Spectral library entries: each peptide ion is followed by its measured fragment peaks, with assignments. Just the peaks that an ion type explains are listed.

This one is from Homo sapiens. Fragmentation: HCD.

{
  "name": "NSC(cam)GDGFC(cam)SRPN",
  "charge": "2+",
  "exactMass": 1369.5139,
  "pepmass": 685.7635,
  "peak_mz": [115.050, 120.081, 133.043, 174.087, 184.072, 202.083, 213.086, 230.114, 344.103, 473.245, 633.276, 820.334, 837.361, 992.389, 1009.401],
  "height": [0.19, 0.24, 1.00, 0.49, 0.18, 0.54, 0.13, 0.56, 0.13, 0.27, 0.67, 0.25, 0.58, 0.22, 0.27],
  "ann": ["y1-H2O", "immonium F", "immonium C(cam)", "a2", "b2-H2O", "b2", "y2-NH3", "y2", "b3-H2O", "y4", "y5", "y7-NH3", "y7", "y9-NH3", "y9"]
}
Probability correct: 99%

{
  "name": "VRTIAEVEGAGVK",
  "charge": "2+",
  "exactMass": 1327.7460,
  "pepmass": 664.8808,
  "peak_mz": [129.102, 130.086, 147.113, 186.088, 239.150, 246.181, 256.177, 303.203, 357.225, 374.239, 386.204, 431.262, 449.755, 478.262, 513.785, 541.349, 542.295, 560.302, 642.394, 655.876, 659.371, 670.389, 741.463, 769.460, 859.449, 870.505, 898.503, 955.525, 972.540, 998.566, 1026.556, 1055.590, 1065.564, 1073.577, 1083.580, 1154.655, 1182.652],
  "height": [0.54, 0.38, 0.54, 0.03, 0.29, 0.17, 0.14, 0.31, 0.07, 0.12, 0.03, 0.37, 0.03, 0.08, 0.04, 0.12, 0.10, 0.14, 0.04, 0.22, 0.16, 0.48, 0.08, 0.18, 0.13, 0.11, 0.38, 0.32, 0.08, 0.23, 0.21, 0.20, 0.03, 0.19, 1.00, 0.42, 0.27],
  "ann": ["y1-H2O", "y1-NH3", "y1", "internal GAG", "b2-NH3", "y2", "b2", "y3", "b3", "y4", "y8-NH3++", "y5", "b8++", "b9++", "b10++", "b5", "b11++", "y6", "a6", "prec-H2O++", "y7", "b6", "a7", "b7", "y9", "a8", "b8", "b9", "y10", "a10", "b10", "y11-H2O", "b11-H2O", "y11", "b11", "a12", "b12"]
}
Probability correct: 99%

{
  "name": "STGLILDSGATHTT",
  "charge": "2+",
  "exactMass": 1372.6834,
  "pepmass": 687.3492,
  "peak_mz": [102.056, 110.072, 131.082, 143.118, 159.077, 161.093, 171.077, 171.113, 189.088, 199.181, 227.176, 228.098, 239.115, 246.109, 272.160, 284.198, 331.198, 340.161, 341.185, 358.173, 359.194, 444.283, 454.267, 459.219, 472.279, 587.283, 674.312, 771.323, 789.335, 884.413, 902.423, 1015.510, 1185.621],
  "height": [0.16, 0.73, 0.11, 0.21, 0.13, 0.17, 0.24, 0.13, 0.24, 0.26, 0.16, 0.77, 0.24, 0.78, 0.11, 0.12, 0.69, 0.21, 0.18, 0.34, 0.73, 0.16, 0.15, 0.16, 0.20, 0.14, 0.46, 0.16, 0.56, 0.23, 1.00, 0.53, 0.16],
  "ann": ["y1-H2O", "immonium H", "internal TG-CO", "internal GL-CO", "internal TG", "a2", "b2-H2O", "internal GL", "b2", "internal LI-CO", "internal LI", "b3-H2O", "internal TH", "b3", "internal TGL", "internal GLI", "a4", "y3-H2O", "b4-H2O", "y3", "b4", "a5", "b5-H2O", "y4", "b5", "y6", "y7", "y8-H2O", "y8", "y9-H2O", "y9", "y10", "y12"]
}
Probability correct: 99%